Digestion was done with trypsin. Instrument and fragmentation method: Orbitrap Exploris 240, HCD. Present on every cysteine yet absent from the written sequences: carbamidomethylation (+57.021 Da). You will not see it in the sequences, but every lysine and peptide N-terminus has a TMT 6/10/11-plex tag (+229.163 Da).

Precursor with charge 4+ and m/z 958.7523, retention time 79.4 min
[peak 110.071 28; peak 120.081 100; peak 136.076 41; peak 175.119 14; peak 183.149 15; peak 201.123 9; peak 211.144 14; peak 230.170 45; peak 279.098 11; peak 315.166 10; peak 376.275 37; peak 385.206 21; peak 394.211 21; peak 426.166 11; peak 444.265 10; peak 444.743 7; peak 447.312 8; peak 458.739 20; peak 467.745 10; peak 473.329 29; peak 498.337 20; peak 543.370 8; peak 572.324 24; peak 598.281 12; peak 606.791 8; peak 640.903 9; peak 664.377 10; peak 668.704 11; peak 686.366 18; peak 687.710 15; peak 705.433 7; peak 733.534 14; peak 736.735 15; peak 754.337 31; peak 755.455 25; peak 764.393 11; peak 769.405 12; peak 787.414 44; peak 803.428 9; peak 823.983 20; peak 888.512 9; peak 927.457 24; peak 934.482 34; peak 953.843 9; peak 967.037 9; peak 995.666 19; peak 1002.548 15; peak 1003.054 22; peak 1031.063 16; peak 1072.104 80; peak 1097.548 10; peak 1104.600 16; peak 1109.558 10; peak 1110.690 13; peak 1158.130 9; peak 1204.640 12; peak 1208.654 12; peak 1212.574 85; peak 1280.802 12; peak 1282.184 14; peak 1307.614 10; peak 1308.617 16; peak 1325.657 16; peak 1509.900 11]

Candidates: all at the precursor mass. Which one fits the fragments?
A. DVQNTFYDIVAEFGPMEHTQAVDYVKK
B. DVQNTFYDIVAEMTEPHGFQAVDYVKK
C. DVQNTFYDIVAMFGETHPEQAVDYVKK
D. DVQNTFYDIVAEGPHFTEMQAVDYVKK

A, that is, DVQNTFYDIVAEFGPMEHTQAVDYVKK.

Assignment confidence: firm, 99%
Peaks accounted for: 110.071: immonium H, 120.081: immonium F, 136.076: immonium Y, 230.170: tag ion, 279.098: internal YD, 376.275: y1, 426.166: internal FYD, 444.265: b2, 498.337: y4++, 572.324: b3, 640.903: y7++, 668.704: y13+++, 686.366: b4, 687.710: y14+++, 733.534: y2, 736.735: y15+++, 755.455: y9++, 769.405: b5-H2O, 787.414: b5, 803.428: y17+++, 823.983: y10++, 888.512: y11++, 934.482: b6, 995.666: y4, 1002.548: y13++, 1003.054: y13++ isotope, 1031.063: y14++, 1097.548: b7, 1104.600: y15++, 1110.690: y5, 1204.640: y17++, 1212.574: b8, 1280.802: y7, 1325.657: b9, 1509.900: y9